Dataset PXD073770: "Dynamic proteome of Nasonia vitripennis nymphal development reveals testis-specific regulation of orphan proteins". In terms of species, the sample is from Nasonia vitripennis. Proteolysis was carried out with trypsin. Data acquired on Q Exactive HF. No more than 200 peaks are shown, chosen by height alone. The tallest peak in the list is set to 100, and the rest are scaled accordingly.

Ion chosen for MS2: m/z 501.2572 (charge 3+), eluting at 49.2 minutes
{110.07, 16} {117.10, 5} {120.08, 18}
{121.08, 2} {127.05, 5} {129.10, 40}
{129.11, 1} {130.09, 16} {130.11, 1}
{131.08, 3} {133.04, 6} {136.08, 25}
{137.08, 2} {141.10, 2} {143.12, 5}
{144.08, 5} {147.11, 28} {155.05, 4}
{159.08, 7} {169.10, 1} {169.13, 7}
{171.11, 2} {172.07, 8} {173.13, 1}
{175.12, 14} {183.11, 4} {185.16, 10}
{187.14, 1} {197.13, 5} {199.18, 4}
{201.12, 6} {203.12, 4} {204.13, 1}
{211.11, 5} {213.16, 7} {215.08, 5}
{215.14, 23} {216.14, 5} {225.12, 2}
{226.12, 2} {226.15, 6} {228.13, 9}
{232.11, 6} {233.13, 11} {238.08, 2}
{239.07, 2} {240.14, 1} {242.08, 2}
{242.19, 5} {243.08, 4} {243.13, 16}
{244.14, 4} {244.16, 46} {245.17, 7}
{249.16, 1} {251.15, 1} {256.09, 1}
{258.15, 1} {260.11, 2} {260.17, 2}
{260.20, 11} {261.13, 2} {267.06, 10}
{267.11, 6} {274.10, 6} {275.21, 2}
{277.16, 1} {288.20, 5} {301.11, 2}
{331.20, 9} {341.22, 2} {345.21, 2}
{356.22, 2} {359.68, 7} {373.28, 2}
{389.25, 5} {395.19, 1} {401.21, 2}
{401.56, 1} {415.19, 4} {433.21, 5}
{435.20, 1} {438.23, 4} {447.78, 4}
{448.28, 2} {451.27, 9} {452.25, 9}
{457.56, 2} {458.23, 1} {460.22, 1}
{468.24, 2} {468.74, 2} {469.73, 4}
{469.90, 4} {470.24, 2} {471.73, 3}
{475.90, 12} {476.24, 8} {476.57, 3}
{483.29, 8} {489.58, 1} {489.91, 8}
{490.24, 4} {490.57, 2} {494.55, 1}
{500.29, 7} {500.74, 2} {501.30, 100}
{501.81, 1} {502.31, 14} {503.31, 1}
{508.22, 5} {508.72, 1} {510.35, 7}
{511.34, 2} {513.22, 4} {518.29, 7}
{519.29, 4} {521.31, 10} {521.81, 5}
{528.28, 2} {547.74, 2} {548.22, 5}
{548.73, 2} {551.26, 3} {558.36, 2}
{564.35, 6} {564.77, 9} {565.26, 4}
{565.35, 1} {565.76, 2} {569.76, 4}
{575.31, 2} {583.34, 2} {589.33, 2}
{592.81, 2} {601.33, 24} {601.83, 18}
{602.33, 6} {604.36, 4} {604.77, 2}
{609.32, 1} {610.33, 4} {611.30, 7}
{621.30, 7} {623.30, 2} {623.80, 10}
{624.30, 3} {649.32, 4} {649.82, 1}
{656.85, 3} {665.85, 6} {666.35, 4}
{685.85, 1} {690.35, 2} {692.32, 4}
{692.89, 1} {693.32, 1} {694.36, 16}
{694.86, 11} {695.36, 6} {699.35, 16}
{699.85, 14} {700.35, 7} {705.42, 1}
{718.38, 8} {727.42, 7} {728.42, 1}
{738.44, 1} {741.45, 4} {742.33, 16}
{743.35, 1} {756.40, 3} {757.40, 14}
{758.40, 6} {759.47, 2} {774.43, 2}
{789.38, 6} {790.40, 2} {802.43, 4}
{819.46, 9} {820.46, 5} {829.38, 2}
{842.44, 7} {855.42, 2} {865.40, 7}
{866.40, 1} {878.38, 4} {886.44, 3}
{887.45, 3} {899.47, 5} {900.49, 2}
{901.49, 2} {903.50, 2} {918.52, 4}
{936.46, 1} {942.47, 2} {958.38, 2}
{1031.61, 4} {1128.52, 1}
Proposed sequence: NGEC[Carbamidomethyl]FRLDHLIK (confidence 99%)
Formula: C65H104N20O19S | Calculated monoisotopic mass: 1500.7507 Da | Precursor mass error: -0.6 ppm | Intensity explained: 24% | Bonds covered: 8 of 11 | Species: Nasonia vitripennis | Observed mass: 1500.750 Da
Fragment assignments:
y1-18	129.10
y1	147.11
y9^2+	601.33
y9^2+ M+1	601.83
immonium F	120.08
y11^2+	694.36
immonium H	110.07
y1-17	130.09
y11^2+ M+1	694.86
y2	260.20
y8^2+	521.31
b2	172.07
y9^2+ M+2	602.33
immonium C(cam)	133.04
y10^2+	665.85
y11^2+ M+2	695.36
y2-18	242.19
a2	144.08
y8^2+ M+1	521.81
y7^2+	447.78
b2-17	155.05
y10^2+ M+1	666.35
y10-18^2+	656.85
y3	373.28
immonium F M+1	121.08
y7^2+ M+1	448.28
b3	301.11
y3^2+	187.14
y1-18 M+1	130.11
immonium R	129.11